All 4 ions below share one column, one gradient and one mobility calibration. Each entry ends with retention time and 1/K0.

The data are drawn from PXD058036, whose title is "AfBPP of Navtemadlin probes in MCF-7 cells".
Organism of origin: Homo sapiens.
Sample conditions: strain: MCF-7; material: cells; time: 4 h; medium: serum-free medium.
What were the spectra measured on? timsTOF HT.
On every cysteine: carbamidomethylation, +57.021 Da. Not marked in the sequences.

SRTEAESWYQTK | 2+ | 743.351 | 6.3 min | 0.980
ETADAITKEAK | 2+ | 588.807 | 4.1 min | 0.891
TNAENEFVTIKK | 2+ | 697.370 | 7.5 min | 0.974
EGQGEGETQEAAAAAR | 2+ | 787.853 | 4.0 min | 0.988